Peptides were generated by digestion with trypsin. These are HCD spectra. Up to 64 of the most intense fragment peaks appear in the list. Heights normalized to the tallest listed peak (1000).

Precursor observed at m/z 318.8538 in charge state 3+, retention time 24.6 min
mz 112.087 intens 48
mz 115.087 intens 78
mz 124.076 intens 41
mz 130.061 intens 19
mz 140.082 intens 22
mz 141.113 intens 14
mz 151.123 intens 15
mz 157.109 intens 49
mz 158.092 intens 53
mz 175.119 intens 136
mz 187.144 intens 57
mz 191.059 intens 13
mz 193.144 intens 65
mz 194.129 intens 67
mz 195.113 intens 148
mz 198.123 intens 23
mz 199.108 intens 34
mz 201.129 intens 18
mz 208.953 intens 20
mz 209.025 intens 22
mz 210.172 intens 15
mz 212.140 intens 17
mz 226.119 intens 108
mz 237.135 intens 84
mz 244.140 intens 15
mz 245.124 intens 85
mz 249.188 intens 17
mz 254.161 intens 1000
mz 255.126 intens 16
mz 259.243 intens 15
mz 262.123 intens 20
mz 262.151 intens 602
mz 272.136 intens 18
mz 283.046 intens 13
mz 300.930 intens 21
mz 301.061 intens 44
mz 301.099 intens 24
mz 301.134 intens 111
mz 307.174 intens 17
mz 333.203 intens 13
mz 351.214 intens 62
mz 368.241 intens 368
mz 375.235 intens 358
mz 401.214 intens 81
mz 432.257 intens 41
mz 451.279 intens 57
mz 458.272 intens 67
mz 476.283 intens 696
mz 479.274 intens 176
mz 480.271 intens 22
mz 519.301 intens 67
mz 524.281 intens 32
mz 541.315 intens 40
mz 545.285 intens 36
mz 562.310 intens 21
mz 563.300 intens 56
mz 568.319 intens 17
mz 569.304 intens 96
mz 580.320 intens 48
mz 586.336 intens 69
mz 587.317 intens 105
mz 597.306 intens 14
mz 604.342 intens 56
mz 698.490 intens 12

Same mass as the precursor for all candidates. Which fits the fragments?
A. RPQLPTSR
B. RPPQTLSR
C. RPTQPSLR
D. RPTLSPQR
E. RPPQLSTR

RPPQTLSR, option B. Counting the matched b and y ions gives 3 for A, 9 for B, 4 for C, 3 for D and 6 for E.

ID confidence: secure
Fragment annotation:
ion	m/z
immonium R-NH3	112.087
y1-H2O	157.109
y1-NH3	158.092
y1	175.119
int(PP)	195.113
int(PQ-CO)	198.123
int(PQ)	226.119
b2-NH3	237.135
y2-H2O	244.140
y2-NH3	245.124
b2	254.161
y2	262.151
b3-H2O	333.203
b3	351.214
y3	375.235
a4	451.279
y4-H2O	458.272
y4	476.283
b4	479.274
b5-H2O	562.310
b5-NH3	563.300
b5	580.320
y5-H2O	586.336
y5-NH3	587.317
y5	604.342